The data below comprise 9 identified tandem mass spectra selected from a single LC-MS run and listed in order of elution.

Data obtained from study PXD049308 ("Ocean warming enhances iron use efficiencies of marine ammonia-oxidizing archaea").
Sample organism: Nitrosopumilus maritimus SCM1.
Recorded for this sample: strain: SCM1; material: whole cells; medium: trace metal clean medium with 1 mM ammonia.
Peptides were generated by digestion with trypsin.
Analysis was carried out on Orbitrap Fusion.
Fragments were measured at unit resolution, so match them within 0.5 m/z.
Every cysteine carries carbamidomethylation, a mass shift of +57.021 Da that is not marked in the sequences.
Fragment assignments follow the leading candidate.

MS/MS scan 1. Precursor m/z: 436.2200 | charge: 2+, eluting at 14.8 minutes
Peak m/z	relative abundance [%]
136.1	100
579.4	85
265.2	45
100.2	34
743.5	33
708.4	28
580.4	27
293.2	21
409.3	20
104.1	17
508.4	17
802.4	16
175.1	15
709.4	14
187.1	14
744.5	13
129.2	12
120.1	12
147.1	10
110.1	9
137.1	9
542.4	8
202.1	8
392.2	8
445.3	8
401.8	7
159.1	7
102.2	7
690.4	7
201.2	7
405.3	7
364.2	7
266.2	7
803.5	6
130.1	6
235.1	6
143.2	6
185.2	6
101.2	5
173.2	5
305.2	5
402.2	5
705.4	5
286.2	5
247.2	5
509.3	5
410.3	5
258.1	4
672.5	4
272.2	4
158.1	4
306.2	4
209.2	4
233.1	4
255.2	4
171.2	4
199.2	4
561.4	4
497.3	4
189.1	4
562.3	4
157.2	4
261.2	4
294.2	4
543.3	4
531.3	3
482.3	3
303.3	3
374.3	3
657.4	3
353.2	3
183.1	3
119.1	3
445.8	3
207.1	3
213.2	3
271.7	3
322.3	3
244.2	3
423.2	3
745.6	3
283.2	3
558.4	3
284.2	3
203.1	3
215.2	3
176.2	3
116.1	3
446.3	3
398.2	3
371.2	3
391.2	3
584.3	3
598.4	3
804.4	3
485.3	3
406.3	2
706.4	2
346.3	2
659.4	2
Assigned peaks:
m/z 175.1: y1 +R
m/z 322.3: y2 +F
m/z 409.3: y3 +S
m/z 508.4: y4 +V
m/z 579.4: y5 +A
m/z 708.4: y6 +E
m/z 293.2: b2 +YE
m/z 364.2: b3 +A
m/z 157.2: y1-18
m/z 158.1: y1-17
m/z 305.2: y2-17
m/z 391.2: y3-18
m/z 392.2: y3-17
m/z 561.4: y5-18
m/z 690.4: y6-18
m/z 445.3: b4-18
m/z 265.2: a2
m/z 120.1: immonium F
m/z 410.3: y3 13C
m/z 509.3: y4 13C
m/z 580.4: y5 13C
m/z 709.4: y6 13C
Possible sequences:
1. YEAVSFR | 99%

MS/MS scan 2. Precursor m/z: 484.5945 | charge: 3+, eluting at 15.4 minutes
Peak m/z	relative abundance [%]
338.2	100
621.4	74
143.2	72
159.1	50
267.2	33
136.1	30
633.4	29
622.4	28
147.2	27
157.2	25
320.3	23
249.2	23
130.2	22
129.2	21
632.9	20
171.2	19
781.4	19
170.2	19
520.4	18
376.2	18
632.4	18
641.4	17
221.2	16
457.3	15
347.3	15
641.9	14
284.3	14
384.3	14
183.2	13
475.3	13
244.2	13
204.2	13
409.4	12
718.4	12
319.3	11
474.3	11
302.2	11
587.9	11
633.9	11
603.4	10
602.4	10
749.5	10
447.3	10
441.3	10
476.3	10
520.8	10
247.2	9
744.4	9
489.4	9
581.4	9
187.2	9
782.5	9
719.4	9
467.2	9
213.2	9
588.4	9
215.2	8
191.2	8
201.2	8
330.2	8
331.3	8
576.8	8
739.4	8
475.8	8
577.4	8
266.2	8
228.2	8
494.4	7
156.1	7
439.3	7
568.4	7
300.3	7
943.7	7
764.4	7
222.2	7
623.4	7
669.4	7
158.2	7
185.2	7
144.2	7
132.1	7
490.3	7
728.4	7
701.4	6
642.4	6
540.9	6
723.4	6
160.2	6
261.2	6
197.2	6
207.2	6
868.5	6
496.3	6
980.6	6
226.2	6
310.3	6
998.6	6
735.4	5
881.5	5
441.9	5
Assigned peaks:
m/z 147.2: y1 +K
m/z 284.3: y2 +H
m/z 494.4: y4 +PI
m/z 581.4: y5 +S
m/z 744.4: y6 +Y
m/z 881.5: y7 +H
m/z 441.3: y7^2
m/z 520.4: y9^2 +GT
m/z 576.8: y10^2 +I
m/z 641.4: y11^2 +E
m/z 171.2: b2 +GI
m/z 300.3: b3 +E
m/z 266.2: y2-18
m/z 267.2: y2-17
m/z 143.2: a2
m/z 136.1: immonium Y
Possible sequences:
1. GIEIGTHYSPIHK | 99%

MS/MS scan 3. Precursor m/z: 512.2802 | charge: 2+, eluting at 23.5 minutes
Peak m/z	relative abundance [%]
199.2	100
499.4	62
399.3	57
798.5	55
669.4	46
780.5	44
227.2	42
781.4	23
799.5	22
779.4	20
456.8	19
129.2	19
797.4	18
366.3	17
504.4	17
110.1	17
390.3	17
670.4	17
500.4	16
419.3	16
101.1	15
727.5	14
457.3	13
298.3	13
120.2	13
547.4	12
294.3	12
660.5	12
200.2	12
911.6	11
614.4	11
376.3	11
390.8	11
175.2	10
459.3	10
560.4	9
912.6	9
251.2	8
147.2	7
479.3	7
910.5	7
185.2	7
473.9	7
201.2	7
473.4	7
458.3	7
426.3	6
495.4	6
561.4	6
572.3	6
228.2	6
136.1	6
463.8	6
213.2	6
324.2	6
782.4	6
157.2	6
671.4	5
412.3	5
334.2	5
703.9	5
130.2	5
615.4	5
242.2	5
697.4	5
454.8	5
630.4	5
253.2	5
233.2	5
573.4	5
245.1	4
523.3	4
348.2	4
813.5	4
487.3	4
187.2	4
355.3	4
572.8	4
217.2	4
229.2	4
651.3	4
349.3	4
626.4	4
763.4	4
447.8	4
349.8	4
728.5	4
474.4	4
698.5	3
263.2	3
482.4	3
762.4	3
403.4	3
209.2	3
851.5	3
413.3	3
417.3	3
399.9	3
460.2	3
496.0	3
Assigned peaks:
m/z 147.2: y1 +K
m/z 294.3: y2 +F
m/z 457.3: y3 +Y
m/z 572.3: y4 +D
m/z 669.4: y5 +P
m/z 797.4: y6 +Q
m/z 399.3: y6^2
m/z 910.5: y7 +I
m/z 227.2: b2 +LI
m/z 355.3: b3 +Q
m/z 129.2: y1-18
m/z 651.3: y5-18
m/z 779.4: y6-18
m/z 780.5: y6-17
m/z 209.2: b2-18
m/z 199.2: a2
m/z 120.2: immonium F
m/z 136.1: immonium Y
m/z 670.4: y5 13C
m/z 781.4: y6-17 13C
Possible sequences:
1. LIQPDYFK | 99%

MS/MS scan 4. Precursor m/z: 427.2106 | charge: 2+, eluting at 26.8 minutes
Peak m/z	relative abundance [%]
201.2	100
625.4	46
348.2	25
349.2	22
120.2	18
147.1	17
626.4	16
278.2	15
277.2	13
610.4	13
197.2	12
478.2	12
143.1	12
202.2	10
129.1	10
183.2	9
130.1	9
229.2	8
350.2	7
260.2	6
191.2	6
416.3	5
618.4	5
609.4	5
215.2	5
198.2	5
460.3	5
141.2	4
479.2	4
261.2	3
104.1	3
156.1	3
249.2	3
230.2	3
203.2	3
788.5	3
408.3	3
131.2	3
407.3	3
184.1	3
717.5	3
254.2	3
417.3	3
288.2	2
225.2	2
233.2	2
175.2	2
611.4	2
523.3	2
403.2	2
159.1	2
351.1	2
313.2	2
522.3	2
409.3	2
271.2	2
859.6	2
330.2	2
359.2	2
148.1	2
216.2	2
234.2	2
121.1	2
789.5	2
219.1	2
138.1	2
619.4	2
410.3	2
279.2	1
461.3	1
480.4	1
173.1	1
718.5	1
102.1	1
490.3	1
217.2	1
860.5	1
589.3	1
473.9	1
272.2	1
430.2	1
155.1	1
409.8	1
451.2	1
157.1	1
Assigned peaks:
m/z 147.1: y1 +K
m/z 278.2: y2 +M
m/z 349.2: y3 +A
m/z 478.2: y4 +E
m/z 625.4: y5 +F
m/z 229.2: b2 +DL
m/z 129.1: y1-18
m/z 260.2: y2-18
m/z 460.3: y4-18
m/z 201.2: a2
m/z 348.2: a3
m/z 104.1: immonium M
m/z 120.2: immonium F
m/z 350.2: y3 13C
m/z 479.2: y4 13C
m/z 626.4: y5 13C
Possible sequences:
1. DLFEAMK | 99%

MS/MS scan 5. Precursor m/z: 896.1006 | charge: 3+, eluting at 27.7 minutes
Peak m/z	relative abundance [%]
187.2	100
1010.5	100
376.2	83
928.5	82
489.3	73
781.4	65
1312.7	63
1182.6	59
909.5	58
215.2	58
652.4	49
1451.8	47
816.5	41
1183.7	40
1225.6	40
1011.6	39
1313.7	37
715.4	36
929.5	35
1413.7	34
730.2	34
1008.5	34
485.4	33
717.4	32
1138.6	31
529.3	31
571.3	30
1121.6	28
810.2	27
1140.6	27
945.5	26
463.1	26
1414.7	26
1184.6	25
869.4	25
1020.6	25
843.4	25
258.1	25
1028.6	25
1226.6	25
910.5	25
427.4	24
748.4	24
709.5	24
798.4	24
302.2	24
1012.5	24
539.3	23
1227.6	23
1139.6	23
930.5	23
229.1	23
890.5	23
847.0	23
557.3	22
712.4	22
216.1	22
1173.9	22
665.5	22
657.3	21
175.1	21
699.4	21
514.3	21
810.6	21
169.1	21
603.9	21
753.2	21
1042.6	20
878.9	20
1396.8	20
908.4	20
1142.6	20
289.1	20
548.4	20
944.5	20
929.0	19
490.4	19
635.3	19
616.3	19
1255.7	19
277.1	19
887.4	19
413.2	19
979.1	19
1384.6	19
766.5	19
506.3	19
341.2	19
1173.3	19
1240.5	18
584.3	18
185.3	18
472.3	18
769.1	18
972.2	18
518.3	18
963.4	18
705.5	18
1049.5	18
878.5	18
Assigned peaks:
m/z 175.1: y1 +R
m/z 289.1: y2 +N
m/z 376.2: y3 +S
m/z 489.3: y4 +L
m/z 652.4: y5 +Y
m/z 781.4: y6 +E
m/z 909.5: y7 +Q
m/z 1010.5: y8 +T
m/z 1138.6: y9 +Q
m/z 1225.6: y10 +S
m/z 1312.7: y11 +S
m/z 1413.7: y12 +T
m/z 1049.5: y18^2
m/z 215.2: b2 +TI
m/z 302.2: b3 +S
m/z 518.3: b5 +ES
m/z 717.4: b7 +AQ
m/z 816.5: b8 +V
m/z 944.5: b9 +Q
m/z 472.3: y4-17
m/z 1121.6: y9-17
m/z 413.2: b4-18
m/z 571.3: b6-18
m/z 699.4: b7-18
m/z 1142.6: b11-18
m/z 1255.7: b12-18
m/z 187.2: a2
m/z 490.4: y4 13C
m/z 910.5: y7 13C
m/z 1011.6: y8 13C
m/z 1139.6: y9 13C
m/z 1226.6: y10 13C
m/z 1313.7: y11 13C
m/z 1414.7: y12 13C
Possible sequences:
1. TISESAQVQESLTSSQTQEYLSNR | 99%

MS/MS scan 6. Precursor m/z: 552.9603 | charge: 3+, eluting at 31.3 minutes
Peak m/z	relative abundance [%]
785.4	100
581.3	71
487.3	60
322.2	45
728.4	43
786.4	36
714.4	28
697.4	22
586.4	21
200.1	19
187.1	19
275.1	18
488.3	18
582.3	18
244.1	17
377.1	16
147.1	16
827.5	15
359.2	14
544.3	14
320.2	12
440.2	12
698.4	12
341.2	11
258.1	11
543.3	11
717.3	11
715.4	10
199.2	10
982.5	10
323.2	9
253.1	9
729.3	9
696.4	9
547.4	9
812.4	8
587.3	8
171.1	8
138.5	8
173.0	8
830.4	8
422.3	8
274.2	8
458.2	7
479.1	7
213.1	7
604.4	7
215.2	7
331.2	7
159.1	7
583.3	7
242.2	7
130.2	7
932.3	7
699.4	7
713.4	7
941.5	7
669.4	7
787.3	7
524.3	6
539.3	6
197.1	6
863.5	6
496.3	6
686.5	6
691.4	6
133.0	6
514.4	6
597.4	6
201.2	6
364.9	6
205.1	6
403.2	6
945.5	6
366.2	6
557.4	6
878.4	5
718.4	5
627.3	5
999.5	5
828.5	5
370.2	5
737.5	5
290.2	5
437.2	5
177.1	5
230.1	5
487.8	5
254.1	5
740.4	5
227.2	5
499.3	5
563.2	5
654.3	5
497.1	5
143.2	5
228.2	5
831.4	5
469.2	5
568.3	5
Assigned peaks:
m/z 147.1: y1 +K
m/z 275.1: y2 +Q
m/z 487.3: y4 +PD
m/z 244.1: y4^2
m/z 586.4: y5 +V
m/z 714.4: y6 +Q
m/z 827.5: y7 +I
m/z 686.5: y12^2
m/z 187.1: b2 +VS
m/z 458.2: b5 +VGD
m/z 717.3: b7 +VC
m/z 359.2: b7^2
m/z 830.4: b8 +L
m/z 469.2: y4-18
m/z 568.3: y5-18
m/z 696.4: y6-18
m/z 697.4: y6-17
m/z 440.2: b5-18
m/z 539.3: b6-18
m/z 812.4: b8-18
m/z 159.1: a2
m/z 258.1: a3 or y2-17
m/z 587.3: y5 13C
m/z 698.4: y6-17 13C
m/z 715.4: y6 13C
m/z 718.4: b7 13C
m/z 828.5: y7 13C
m/z 831.4: b8 13C
Possible sequences:
1. VSVGDVCLIQVPDQK | 99%

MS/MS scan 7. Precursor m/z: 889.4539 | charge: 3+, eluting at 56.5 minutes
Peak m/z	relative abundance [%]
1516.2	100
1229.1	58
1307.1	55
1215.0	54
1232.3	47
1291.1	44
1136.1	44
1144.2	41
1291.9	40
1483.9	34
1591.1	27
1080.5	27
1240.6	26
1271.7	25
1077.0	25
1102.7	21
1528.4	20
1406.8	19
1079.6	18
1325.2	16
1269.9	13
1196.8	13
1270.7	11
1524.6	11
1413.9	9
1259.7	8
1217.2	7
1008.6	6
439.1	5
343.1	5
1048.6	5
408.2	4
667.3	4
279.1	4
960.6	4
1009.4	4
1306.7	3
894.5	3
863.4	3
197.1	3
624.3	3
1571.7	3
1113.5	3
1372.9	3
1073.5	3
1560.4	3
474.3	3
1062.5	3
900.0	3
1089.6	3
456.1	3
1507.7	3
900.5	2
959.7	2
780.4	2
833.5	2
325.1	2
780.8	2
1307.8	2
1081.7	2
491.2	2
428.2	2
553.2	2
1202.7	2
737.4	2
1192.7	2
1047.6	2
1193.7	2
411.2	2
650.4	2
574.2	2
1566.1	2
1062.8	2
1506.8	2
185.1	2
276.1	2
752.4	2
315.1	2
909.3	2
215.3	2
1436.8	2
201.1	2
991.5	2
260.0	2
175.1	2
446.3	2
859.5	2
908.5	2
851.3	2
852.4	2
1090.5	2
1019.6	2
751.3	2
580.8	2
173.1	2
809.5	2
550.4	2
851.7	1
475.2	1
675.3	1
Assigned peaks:
m/z 439.1: y3 +YTR
m/z 553.2: y4 +N
m/z 667.3: y5 +N
m/z 780.4: y6 +L
m/z 894.5: y7 +N
m/z 1008.6: y8 +N
m/z 1079.6: y9 +A
m/z 1306.7: y11 +NI
m/z 1506.8: y13 +AE
m/z 474.3: b5
m/z 1062.5: y9-17
m/z 343.1: b4-18
m/z 833.5: b8-18
m/z 1048.6: b20-18^2
m/z 1009.4: y8 13C
Possible sequences:
1. TASTIYDVPVIAENIANNLNNYTR | 90%

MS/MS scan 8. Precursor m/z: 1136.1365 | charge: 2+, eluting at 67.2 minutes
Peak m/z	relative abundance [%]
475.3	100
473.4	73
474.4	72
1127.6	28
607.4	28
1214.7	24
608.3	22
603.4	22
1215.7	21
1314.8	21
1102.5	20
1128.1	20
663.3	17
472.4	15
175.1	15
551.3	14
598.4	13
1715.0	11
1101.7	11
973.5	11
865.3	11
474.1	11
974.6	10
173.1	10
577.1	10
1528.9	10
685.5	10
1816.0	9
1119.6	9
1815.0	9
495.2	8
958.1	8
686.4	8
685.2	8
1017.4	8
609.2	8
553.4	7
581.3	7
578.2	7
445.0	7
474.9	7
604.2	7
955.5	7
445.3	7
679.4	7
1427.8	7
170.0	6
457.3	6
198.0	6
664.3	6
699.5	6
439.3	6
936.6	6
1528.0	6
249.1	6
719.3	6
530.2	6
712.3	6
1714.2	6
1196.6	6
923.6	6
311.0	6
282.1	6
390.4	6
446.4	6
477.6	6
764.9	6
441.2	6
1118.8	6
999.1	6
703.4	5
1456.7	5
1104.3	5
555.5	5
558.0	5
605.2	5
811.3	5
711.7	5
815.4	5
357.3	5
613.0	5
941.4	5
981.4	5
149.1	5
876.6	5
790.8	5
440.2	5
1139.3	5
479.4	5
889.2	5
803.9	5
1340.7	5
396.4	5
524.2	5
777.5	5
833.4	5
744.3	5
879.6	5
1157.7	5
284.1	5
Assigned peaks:
m/z 175.1: y1 +R
m/z 603.4: y5
m/z 815.4: y7 +LV
m/z 973.5: y9 +GT
m/z 1101.7: y10 +Q
m/z 551.3: y10^2
m/z 1214.7: y11 +L
m/z 1528.0: y14 +TLV
m/z 1815.0: y17 +TGE
m/z 457.3: b4
m/z 744.3: b7 +TGE
m/z 1456.7: b14
m/z 955.5: y9-18
m/z 1196.6: y11-18
m/z 198.0: b2-18
m/z 439.3: b4-18
m/z 598.4: b6-17
m/z 941.4: b9-17
m/z 530.2: a5
m/z 1128.1: prec-17^2
m/z 604.2: y5 13C
m/z 1215.7: y11 13C
m/z 1816.0: y17 13C
Possible sequences:
1. QSLQTGETLVLQGTLVSLVER | 99%

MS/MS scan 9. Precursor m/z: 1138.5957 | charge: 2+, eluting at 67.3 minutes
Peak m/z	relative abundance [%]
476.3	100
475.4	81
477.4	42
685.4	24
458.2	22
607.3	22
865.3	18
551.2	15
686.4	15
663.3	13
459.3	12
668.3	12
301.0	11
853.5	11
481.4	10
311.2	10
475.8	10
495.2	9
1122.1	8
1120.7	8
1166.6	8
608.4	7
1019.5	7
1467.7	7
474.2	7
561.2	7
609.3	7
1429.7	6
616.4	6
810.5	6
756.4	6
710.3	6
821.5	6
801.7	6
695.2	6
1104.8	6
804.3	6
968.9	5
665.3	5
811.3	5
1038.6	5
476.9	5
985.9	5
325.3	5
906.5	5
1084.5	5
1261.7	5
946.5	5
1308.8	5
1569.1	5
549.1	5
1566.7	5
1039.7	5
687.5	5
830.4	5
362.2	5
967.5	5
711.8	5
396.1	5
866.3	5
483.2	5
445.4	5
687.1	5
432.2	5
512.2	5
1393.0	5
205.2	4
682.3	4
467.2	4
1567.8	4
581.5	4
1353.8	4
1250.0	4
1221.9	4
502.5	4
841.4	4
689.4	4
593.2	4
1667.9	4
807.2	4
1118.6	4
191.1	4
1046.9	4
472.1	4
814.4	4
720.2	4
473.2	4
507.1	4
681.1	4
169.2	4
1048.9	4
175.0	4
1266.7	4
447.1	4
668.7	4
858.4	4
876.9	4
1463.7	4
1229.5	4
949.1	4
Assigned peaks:
m/z 458.2: y4
m/z 668.3: y6 +PL
m/z 853.5: y9 +GGA
m/z 1166.6: y12 +SLL
m/z 1467.7: y15 +DSV
m/z 1566.7: y16 +V
m/z 301.0: b3 +NDA
m/z 710.3: b6 +FYV
m/z 593.2: b5-18
m/z 1463.7: b14-17
m/z 682.3: a6
m/z 1567.8: y16 13C
Possible sequences:
1. NDAFYVVDSVSLLGGAPLPVDK | 90%